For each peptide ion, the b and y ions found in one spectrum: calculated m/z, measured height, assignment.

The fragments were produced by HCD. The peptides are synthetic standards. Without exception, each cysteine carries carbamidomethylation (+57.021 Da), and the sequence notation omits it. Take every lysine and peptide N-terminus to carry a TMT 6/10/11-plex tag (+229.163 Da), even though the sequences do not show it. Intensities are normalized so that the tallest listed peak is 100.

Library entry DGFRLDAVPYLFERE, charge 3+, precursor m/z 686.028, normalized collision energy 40
148.060 4% <y1>
304.162 19% <y2>
345.197 12% <b1>
353.198 21% <b4^2>
402.219 7% <b2>
409.740 3% <b5^2>
433.204 4% <y3>
467.253 100% <b6^2>
477.240 3% <y7^2>
502.772 20% <b7^2>
549.287 11% <b3>
552.306 26% <b8^2>
580.273 7% <y4>
600.832 14% <b9^2>
682.364 24% <b10^2>
693.357 10% <y5>
705.388 1% <b4>
738.906 9% <b11^2>
812.440 2% <b12^2>
856.420 14% <y6>
876.962 2% <b13^2>
933.499 3% <b6>
953.473 25% <y7>
1004.536 2% <b7>
1052.541 3% <y8>
1103.605 3% <b8>
1123.578 10% <y9>
1238.605 1% <y10>

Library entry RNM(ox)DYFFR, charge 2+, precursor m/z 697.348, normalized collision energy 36
175.119 56% <y1>
322.187 6% <y2>
381.692 5% <b4^2>
386.271 15% <b1>
463.224 2% <b5^2>
469.256 4% <y3>
500.314 3% <b2>
536.758 2% <b6^2>
610.292 2% <b7^2>
632.319 100% <y4>
647.350 2% <b3>
747.346 10% <y5>
762.377 11% <b4>
1219.577 4% <b7>

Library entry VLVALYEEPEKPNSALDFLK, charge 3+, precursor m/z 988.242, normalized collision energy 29
329.239 47% <b1>
376.276 34% <y1>
442.323 42% <b2>
489.360 13% <y2>
541.391 52% <b3>
612.428 42% <b4>
617.356 2% <y9^2>
636.428 58% <y3>
725.512 44% <b5>
751.455 13% <y4>
795.985 31% <y10^2>
864.539 11% <y5>
865.511 78% <b11^2>
888.576 21% <b6>
909.032 100% <y12^2>
935.576 11% <y6>
971.059 6% <b13^2>
973.554 32% <y13^2>
1014.575 5% <b14^2>
1017.618 31% <b7>
1022.608 8% <y7>
1038.075 25% <y14^2>
1050.093 9% <b15^2>
1106.635 5% <b16^2>
1119.607 32% <y15^2>
1146.661 58% <b8>
1164.149 41% <b17^2>
1176.149 29% <y16^2>
1211.667 49% <y17^2>
1233.704 74% <y9>
1237.683 8% <b18^2>
1261.201 25% <y18^2>
1294.225 9% <b19^2>
1317.743 35% <y19^2>
1372.756 8% <b10>
1730.014 4% <b11>
1817.057 8% <y12>

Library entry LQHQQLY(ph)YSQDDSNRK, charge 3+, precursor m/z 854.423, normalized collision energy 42
266.692 2% <y2^2>
304.690 10% <b3^2>
323.714 5% <y3^2>
343.254 78% <b1>
367.230 64% <y4^2>
368.719 51% <b4^2>
376.276 56% <y1>
424.743 52% <y5^2>
432.748 66% <b5^2>
471.313 100% <b2>
482.256 5% <y6^2>
489.290 17% <b6^2>
532.377 4% <y2>
589.802 7% <y8^2>
608.372 55% <b3>
610.805 6% <b7^2>
646.420 3% <y3>
671.333 6% <y9^2>
733.452 27% <y4>
736.430 33% <b4>
848.479 21% <y5>
864.489 18% <b5>
963.506 5% <y6>
977.573 9% <b6>
1091.564 5% <y7>
1178.596 11% <y8>
1341.660 8% <y9>

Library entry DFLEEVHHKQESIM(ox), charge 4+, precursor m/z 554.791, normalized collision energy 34
166.053 100% <y1>
345.197 100% <b1>
492.266 100% <b2>
531.964 20% <b9^3>
550.285 20% <b7^2>
574.651 20% <b10^3>
605.350 40% <b3>
617.665 60% <b11^3>
646.676 60% <b12^3>
734.392 20% <b4>
863.435 40% <b5>
962.503 20% <b6>

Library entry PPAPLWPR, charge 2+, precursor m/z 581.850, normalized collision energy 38
175.119 36% <y1>
272.172 50% <y2>
327.223 13% <b1>
334.698 3% <y5^2>
424.276 3% <b2>
458.251 13% <y3>
495.313 70% <b3>
571.335 2% <y4>
592.366 6% <b4>
668.388 27% <y5>
705.450 100% <b5>
739.425 8% <y6>
836.478 95% <y7>
891.529 40% <b6>

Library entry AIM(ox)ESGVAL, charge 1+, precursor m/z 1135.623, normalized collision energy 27
301.207 20% <b1>
414.291 47% <b2>
446.261 1% <y5>
561.327 19% <b3>
690.369 31% <b4>
722.339 3% <y7>
777.401 26% <b5>
834.423 30% <b6>
835.423 3% <y8>
933.491 100% <b7>
1004.528 69% <b8>

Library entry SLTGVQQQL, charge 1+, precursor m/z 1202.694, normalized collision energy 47
132.102 2% <y1>
317.202 100% <b1>
430.286 43% <b2>
531.334 34% <b3>
588.355 41% <b4>
687.424 5% <b5>
815.482 1% <b6>

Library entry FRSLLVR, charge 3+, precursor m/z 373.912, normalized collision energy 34
175.119 100% <y1>
194.139 2% <y3^2>
267.173 28% <b2^2>
274.187 39% <y2>
310.690 17% <b3^2>
367.232 28% <b4^2>
372.248 4% <y6^2>
377.239 19% <b1>
387.271 68% <y3>
423.774 33% <b5^2>
473.308 14% <b6^2>
500.355 23% <y4>
587.388 32% <y5>
620.372 1% <b3>
733.456 5% <b4>
846.540 6% <b5>

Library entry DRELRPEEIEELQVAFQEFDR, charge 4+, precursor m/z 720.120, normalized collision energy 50
175.119 100% <y1>
219.111 10% <y3^2>
251.153 4% <b2^2>
290.146 13% <y2>
315.674 4% <b3^2>
345.197 24% <b1>
372.216 2% <b4^2>
375.879 9% <b7^3>
418.893 16% <b8^3>
421.196 4% <y6^2>
437.214 27% <y3>
450.267 8% <b5^2>
456.588 6% <b9^3>
498.793 4% <b6^2>
499.602 9% <b10^3>
501.298 9% <b2>
542.616 6% <b11^3>
563.314 19% <b7^2>
566.257 21% <y4>
627.836 40% <b8^2>
630.341 8% <b3>
684.378 12% <b9^2>
694.315 16% <y5>
712.352 1% <y17^3>
743.425 6% <b4>
748.899 34% <b10^2>
813.420 30% <b11^2>
814.422 16% <b18^3>
841.384 23% <y6>
869.962 5% <b12^2>
899.526 3% <b5>
912.421 25% <y7>
933.992 3% <b13^2>
1011.489 9% <y8>
1092.578 2% <b16^2>
1124.566 2% <y18^2>
1139.548 1% <y9>

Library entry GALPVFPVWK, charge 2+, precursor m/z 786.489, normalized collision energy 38
287.192 15% <b1>
358.229 96% <b2>
376.276 36% <y1>
453.276 2% <y5^2>
471.313 100% <b3>
562.355 43% <y2>
568.366 9% <b4>
661.423 6% <y3>
667.434 29% <b5>
758.476 64% <y4>
814.502 26% <b6>
905.545 19% <y5>
911.555 2% <b7>
1004.613 3% <y6>
1010.624 5% <b8>
1101.666 27% <y7>
1196.703 2% <b9>
1214.750 3% <y8>

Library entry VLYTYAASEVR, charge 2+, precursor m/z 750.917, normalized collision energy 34
175.119 49% <y1>
274.187 100% <y2>
329.239 95% <b1>
403.230 2% <y3>
442.323 53% <b2>
490.262 5% <y4>
561.299 5% <y5>
605.386 28% <b3>
632.336 11% <y6>
706.434 28% <b4>
795.400 14% <y7>
869.497 22% <b5>
896.447 24% <y8>
940.534 21% <b6>
1011.571 14% <b7>
1059.510 32% <y9>
1098.603 9% <b8>
1172.595 50% <y10>
1227.646 14% <b9>
1326.714 6% <b10>

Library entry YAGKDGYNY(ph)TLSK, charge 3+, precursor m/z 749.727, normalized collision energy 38
376.276 23% <y1>
393.234 21% <b1>
439.779 8% <b4^2>
463.308 28% <y2>
497.292 100% <b5^2>
521.292 3% <b3>
525.803 8% <b6^2>
576.392 18% <y3>
607.335 11% <b7^2>
664.356 17% <b8^2>
677.440 16% <y4>
785.871 8% <b9^2>
892.455 5% <y11^2>
892.937 8% <b11^2>
920.469 6% <y5>
927.974 9% <y12^2>
993.577 6% <b5>
1034.512 7% <y6>
1197.575 2% <y7>
1254.597 18% <y8>
1369.624 3% <y9>

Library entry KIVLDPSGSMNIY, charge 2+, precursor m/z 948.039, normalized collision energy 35
182.081 4% <y1>
295.165 7% <y2>
562.876 11% <b6^2>
587.428 33% <b1>
606.392 19% <b7^2>
634.903 33% <b8^2>
678.419 100% <b9^2>
700.512 22% <b2>
743.939 22% <b10^2>
799.581 30% <b3>
800.960 48% <b11^2>
857.502 4% <b12^2>
912.665 22% <b4>
1027.692 89% <b5>
1211.776 4% <b7>
1355.830 4% <b9>